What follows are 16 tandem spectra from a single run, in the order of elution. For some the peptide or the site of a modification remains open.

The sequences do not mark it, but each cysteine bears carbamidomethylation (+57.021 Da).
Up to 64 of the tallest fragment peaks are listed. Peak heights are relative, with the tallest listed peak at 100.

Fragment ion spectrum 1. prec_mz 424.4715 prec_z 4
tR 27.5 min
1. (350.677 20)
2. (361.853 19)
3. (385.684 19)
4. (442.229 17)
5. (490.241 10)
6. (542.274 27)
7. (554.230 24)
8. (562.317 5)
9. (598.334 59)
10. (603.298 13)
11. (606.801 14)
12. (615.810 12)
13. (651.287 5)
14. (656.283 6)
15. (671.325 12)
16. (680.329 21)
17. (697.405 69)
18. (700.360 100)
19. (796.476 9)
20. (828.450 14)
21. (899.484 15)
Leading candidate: YKDM[Oxidation]PFTVVGVHSAK
Match probability: 90%
Competing matches: none in contention
PTMs: oxidation on M4
Annotated peaks:
1. (350.677 20) (none)
2. (361.853 19) (none)
3. (385.684 19) (none)
4. (442.229 17) (none)
5. (490.241 10) (none)
6. (542.274 27) (none)
7. (554.230 24) (b4)
8. (562.317 5) (y11-H2O++)
9. (598.334 59) (y6)
10. (603.298 13) (none)
11. (606.801 14) (none)
12. (615.810 12) (none)
13. (651.287 5) (b5)
14. (656.283 6) (none)
15. (671.325 12) (none)
16. (680.329 21) (none)
17. (697.405 69) (y7)
18. (700.360 100) (none)
19. (796.476 9) (y8)
20. (828.450 14) (none)
21. (899.484 15) (none)

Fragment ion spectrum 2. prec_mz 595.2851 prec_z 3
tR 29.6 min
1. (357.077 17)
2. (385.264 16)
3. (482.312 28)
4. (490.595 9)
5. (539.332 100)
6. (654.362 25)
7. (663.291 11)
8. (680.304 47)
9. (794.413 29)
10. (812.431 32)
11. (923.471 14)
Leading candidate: KM[Oxidation]EQFYEGTDGPPLR
Match probability: 90%
Competing matches: none in contention
PTMs: oxidation on M2
Annotated peaks:
1. (357.077 17) (none)
2. (385.264 16) (none)
3. (482.312 28) (y4)
4. (490.595 9) (none)
5. (539.332 100) (y5)
6. (654.362 25) (y6)
7. (663.291 11) (b5-NH3)
8. (680.304 47) (none)
9. (794.413 29) (y8-H2O)
10. (812.431 32) (y8)
11. (923.471 14) (y9-H2O)

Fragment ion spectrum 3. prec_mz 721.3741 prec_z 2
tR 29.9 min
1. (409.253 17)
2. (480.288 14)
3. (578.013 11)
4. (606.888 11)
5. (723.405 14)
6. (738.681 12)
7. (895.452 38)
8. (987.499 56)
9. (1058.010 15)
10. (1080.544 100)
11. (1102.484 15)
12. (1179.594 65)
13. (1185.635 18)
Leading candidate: VYVGQGDSGVAYVK
Match probability: 85%
Competing matches: another sequence or form (15%)
PTMs: none
Annotated peaks:
1. (409.253 17) (none)
2. (480.288 14) (y4)
3. (578.013 11) (none)
4. (606.888 11) (none)
5. (723.405 14) (y7)
6. (738.681 12) (none)
7. (895.452 38) (y9)
8. (987.499 56) (none)
9. (1058.010 15) (none)
10. (1080.544 100) (y11)
11. (1102.484 15) (none)
12. (1179.594 65) (y12)
13. (1185.635 18) (none)

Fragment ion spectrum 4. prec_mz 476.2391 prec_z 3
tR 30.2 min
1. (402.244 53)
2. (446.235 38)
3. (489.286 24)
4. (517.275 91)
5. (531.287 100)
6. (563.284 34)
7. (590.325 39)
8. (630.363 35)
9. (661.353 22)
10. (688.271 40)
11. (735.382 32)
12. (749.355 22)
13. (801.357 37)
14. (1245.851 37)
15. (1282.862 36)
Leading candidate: KDFTAEGFEVQR
Match probability: 90%
Competing matches: none in contention
PTMs: none
Annotated peaks:
1. (402.244 53) (y3)
2. (446.235 38) (none)
3. (489.286 24) (none)
4. (517.275 91) (none)
5. (531.287 100) (y4)
6. (563.284 34) (b5)
7. (590.325 39) (none)
8. (630.363 35) (none)
9. (661.353 22) (none)
10. (688.271 40) (none)
11. (735.382 32) (y6)
12. (749.355 22) (b7)
13. (801.357 37) (none)
14. (1245.851 37) (none)
15. (1282.862 36) (none)

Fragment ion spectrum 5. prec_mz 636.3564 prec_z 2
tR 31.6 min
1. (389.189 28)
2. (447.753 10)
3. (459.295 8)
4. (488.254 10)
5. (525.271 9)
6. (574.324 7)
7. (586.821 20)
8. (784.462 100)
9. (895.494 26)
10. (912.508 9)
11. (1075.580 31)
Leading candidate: VPYQPIDAQLK
Match probability: 99%
Competing matches: none in contention
PTMs: none
Annotated peaks:
1. (389.189 28) (none)
2. (447.753 10) (y8-H2O++)
3. (459.295 8) (y4)
4. (488.254 10) (b4)
5. (525.271 9) (internal PIDAQ)
6. (574.324 7) (y5)
7. (586.821 20) (y10++)
8. (784.462 100) (y7)
9. (895.494 26) (y8-NH3)
10. (912.508 9) (y8)
11. (1075.580 31) (y9)

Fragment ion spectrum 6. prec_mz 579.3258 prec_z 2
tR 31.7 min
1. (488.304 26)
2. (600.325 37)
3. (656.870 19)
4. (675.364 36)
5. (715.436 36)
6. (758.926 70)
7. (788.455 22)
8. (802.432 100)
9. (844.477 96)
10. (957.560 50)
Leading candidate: AEIEQVELVK
Match probability: 90%
Competing matches: none in contention
PTMs: none
Annotated peaks:
1. (488.304 26) (y4)
2. (600.325 37) (none)
3. (656.870 19) (none)
4. (675.364 36) (none)
5. (715.436 36) (y6)
6. (758.926 70) (none)
7. (788.455 22) (none)
8. (802.432 100) (none)
9. (844.477 96) (y7)
10. (957.560 50) (y8)

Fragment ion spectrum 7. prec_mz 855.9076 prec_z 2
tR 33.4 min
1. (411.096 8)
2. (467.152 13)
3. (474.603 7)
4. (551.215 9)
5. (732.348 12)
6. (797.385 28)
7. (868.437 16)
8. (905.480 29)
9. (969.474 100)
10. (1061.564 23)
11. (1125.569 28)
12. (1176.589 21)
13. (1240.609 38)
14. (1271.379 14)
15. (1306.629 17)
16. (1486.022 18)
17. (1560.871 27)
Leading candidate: VAGNEDGVTAFQM[Oxidation]DIK
Match probability: 90%
Competing matches: none in contention
PTMs: oxidation on M13
Annotated peaks:
1. (411.096 8) (none)
2. (467.152 13) (none)
3. (474.603 7) (none)
4. (551.215 9) (none)
5. (732.348 12) (none)
6. (797.385 28) (y6)
7. (868.437 16) (y7)
8. (905.480 29) (y8-CH4SO)
9. (969.474 100) (y8)
10. (1061.564 23) (y10-CH4SO)
11. (1125.569 28) (y10)
12. (1176.589 21) (none)
13. (1240.609 38) (y11)
14. (1271.379 14) (none)
15. (1306.629 17) (none)
16. (1486.022 18) (none)
17. (1560.871 27) (none)

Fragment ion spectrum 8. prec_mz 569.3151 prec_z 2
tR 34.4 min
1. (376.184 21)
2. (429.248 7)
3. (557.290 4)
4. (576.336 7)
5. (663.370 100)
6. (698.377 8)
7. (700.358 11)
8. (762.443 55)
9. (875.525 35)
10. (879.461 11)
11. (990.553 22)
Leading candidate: FDLVSSTQLK
Match probability: 99%
Competing matches: none in contention
PTMs: none
Annotated peaks:
1. (376.184 21) (b3)
2. (429.248 7) (none)
3. (557.290 4) (none)
4. (576.336 7) (y5)
5. (663.370 100) (y6)
6. (698.377 8) (none)
7. (700.358 11) (none)
8. (762.443 55) (y7)
9. (875.525 35) (y8)
10. (879.461 11) (none)
11. (990.553 22) (y9)

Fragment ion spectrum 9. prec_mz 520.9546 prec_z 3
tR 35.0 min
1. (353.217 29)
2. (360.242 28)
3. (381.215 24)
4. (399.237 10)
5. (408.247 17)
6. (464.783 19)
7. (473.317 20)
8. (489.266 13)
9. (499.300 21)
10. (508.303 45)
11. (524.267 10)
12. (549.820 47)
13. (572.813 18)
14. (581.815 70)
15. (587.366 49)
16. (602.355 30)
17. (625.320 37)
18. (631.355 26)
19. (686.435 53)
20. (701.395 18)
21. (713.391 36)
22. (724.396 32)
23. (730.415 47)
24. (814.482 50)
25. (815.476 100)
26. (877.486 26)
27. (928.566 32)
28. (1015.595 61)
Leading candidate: EGLVM[Oxidation]SLEVNIGKR
Match probability: 99%
Competing matches: none in contention
PTMs: oxidation on M5
Annotated peaks:
1. (353.217 29) (none)
2. (360.242 28) (y3)
3. (381.215 24) (b4-H2O)
4. (399.237 10) (y7-H2O++)
5. (408.247 17) (y7++)
6. (464.783 19) (y8++)
7. (473.317 20) (y4)
8. (489.266 13) (none)
9. (499.300 21) (y9-H2O++)
10. (508.303 45) (y9++)
11. (524.267 10) (none)
12. (549.820 47) (y10-CH4SO++)
13. (572.813 18) (y10-H2O++)
14. (581.815 70) (y10++)
15. (587.366 49) (y5)
16. (602.355 30) (none)
17. (625.320 37) (none)
18. (631.355 26) (y11++)
19. (686.435 53) (y6)
20. (701.395 18) (none)
21. (713.391 36) (none)
22. (724.396 32) (none)
23. (730.415 47) (none)
24. (814.482 50) (none)
25. (815.476 100) (y7)
26. (877.486 26) (none)
27. (928.566 32) (y8)
28. (1015.595 61) (y9)

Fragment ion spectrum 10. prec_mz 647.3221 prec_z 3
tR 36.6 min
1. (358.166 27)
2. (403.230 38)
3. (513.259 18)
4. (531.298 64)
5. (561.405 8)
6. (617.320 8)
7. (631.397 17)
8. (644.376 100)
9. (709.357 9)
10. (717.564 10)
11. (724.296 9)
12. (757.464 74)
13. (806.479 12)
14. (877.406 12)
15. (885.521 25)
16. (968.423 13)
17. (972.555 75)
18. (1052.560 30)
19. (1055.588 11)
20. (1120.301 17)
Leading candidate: IDEFTSQM[Oxidation]SQLLQVER
Match probability: 90%
Competing matches: none in contention
PTMs: oxidation on M8
Annotated peaks:
1. (358.166 27) (b3)
2. (403.230 38) (y3)
3. (513.259 18) (none)
4. (531.298 64) (y4)
5. (561.405 8) (none)
6. (617.320 8) (none)
7. (631.397 17) (none)
8. (644.376 100) (y5)
9. (709.357 9) (y12-H2O++)
10. (717.564 10) (none)
11. (724.296 9) (none)
12. (757.464 74) (y6)
13. (806.479 12) (none)
14. (877.406 12) (none)
15. (885.521 25) (y7)
16. (968.423 13) (b8)
17. (972.555 75) (y8)
18. (1052.560 30) (none)
19. (1055.588 11) (y9-CH4SO)
20. (1120.301 17) (none)

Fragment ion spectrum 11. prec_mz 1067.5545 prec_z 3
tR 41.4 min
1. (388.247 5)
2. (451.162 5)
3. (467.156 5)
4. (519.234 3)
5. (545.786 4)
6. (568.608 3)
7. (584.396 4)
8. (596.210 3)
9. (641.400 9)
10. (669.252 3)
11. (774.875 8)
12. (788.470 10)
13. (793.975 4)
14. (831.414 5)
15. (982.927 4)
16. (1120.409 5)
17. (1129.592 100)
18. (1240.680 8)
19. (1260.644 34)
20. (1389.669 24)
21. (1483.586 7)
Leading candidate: KQEVHTNGPVLDDDILADPLVIDAIENEK
Match probability: 30%
Competing matches: KQEVHTNGPVLDDDIIADPLVIDAIENEK (30%); another sequence or form (40%)
The sequence fits with Ile and with Leu.
Annotated peaks, taking the likeliest candidate:
1. (388.247 5) (none)
2. (451.162 5) (none)
3. (467.156 5) (none)
4. (519.234 3) (y4)
5. (545.786 4) (b10++)
6. (568.608 3) (none)
7. (584.396 4) (none)
8. (596.210 3) (none)
9. (641.400 9) (none)
10. (669.252 3) (none)
11. (774.875 8) (b14++)
12. (788.470 10) (none)
13. (793.975 4) (none)
14. (831.414 5) (b15++)
15. (982.927 4) (none)
16. (1120.409 5) (none)
17. (1129.592 100) (none)
18. (1240.680 8) (y11)
19. (1260.644 34) (none)
20. (1389.669 24) (none)
21. (1483.586 7) (none)

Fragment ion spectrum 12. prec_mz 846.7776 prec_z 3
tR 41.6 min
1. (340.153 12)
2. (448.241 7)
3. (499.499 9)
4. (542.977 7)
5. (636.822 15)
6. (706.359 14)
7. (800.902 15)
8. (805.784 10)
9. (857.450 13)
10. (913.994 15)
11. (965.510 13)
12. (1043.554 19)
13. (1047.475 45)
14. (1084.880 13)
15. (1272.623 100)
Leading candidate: [Gln->pyro-Glu]-QEVLGTTIIGGTIPKPEDAPESFR
Match probability: 90%
Competing matches: none in contention
PTMs: cyclisation to pyroglutamate on the N-terminus
Annotated peaks:
1. (340.153 12) (b3)
2. (448.241 7) (none)
3. (499.499 9) (none)
4. (542.977 7) (none)
5. (636.822 15) (y11++)
6. (706.359 14) (y6)
7. (800.902 15) (y15++)
8. (805.784 10) (none)
9. (857.450 13) (y16++)
10. (913.994 15) (y17++)
11. (965.510 13) (none)
12. (1043.554 19) (y20++)
13. (1047.475 45) (y9)
14. (1084.880 13) (none)
15. (1272.623 100) (y11)

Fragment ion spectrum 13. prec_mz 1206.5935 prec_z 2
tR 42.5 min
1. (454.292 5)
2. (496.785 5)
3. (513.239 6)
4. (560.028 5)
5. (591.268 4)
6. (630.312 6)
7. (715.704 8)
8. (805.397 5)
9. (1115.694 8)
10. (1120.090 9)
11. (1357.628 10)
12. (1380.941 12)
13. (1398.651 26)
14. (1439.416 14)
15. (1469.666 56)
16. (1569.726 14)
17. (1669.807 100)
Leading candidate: LVDSNTITVAFDETTTLDDVDK
Match probability: 90%
Competing matches: none in contention
PTMs: none
Annotated peaks:
1. (454.292 5) (none)
2. (496.785 5) (none)
3. (513.239 6) (none)
4. (560.028 5) (none)
5. (591.268 4) (y5)
6. (630.312 6) (b6)
7. (715.704 8) (none)
8. (805.397 5) (y7)
9. (1115.694 8) (none)
10. (1120.090 9) (none)
11. (1357.628 10) (none)
12. (1380.941 12) (none)
13. (1398.651 26) (y12)
14. (1439.416 14) (none)
15. (1469.666 56) (y13)
16. (1569.726 14) (none)
17. (1669.807 100) (y15)

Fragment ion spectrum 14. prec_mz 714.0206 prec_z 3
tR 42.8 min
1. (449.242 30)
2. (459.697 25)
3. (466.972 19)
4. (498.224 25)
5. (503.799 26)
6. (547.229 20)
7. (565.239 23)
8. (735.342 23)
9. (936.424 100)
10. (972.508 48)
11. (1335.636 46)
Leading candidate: HADPGSLGGSGLGLDPM[Oxidation]LPYLG
Match probability: 60%
Competing matches: another sequence or form (40%)
Annotated peaks:
1. (449.242 30) (y4)
2. (459.697 25) (none)
3. (466.972 19) (none)
4. (498.224 25) (none)
5. (503.799 26) (none)
6. (547.229 20) (b6-H2O)
7. (565.239 23) (b6)
8. (735.342 23) (b8)
9. (936.424 100) (b11)
10. (972.508 48) (none)
11. (1335.636 46) (none)

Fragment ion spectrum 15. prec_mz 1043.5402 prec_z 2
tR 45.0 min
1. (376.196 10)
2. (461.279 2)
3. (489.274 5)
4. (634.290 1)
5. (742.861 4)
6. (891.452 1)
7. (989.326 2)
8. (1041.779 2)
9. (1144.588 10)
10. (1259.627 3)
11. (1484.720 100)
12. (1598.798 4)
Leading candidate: FLDLLPENPSGGLVTWDGR
Match probability: 60%
Competing matches: another sequence or form (40%)
Annotated peaks:
1. (376.196 10) (none)
2. (461.279 2) (a4)
3. (489.274 5) (b4)
4. (634.290 1) (y5)
5. (742.861 4) (y14++)
6. (891.452 1) (none)
7. (989.326 2) (none)
8. (1041.779 2) (none)
9. (1144.588 10) (y11)
10. (1259.627 3) (none)
11. (1484.720 100) (y14)
12. (1598.798 4) (none)

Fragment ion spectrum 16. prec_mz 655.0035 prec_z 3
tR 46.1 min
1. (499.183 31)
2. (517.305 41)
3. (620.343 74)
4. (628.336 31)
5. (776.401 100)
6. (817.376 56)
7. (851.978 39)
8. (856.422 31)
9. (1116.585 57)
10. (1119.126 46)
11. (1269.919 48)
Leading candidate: LVVM[Oxidation]DNELGSLMQALEGK
Match probability: 60%
Competing matches: another sequence or form (40%)
Annotated peaks:
1. (499.183 31) (none)
2. (517.305 41) (y5)
3. (620.343 74) (none)
4. (628.336 31) (y6-NH3)
5. (776.401 100) (y7)
6. (817.376 56) (b7)
7. (851.978 39) (none)
8. (856.422 31) (none)
9. (1116.585 57) (none)
10. (1119.126 46) (none)
11. (1269.919 48) (none)

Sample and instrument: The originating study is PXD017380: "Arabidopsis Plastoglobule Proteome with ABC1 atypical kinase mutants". The origin of the sample is Arabidopsis thaliana. Digestion was done with trypsin. Data were collected on Q Exactive.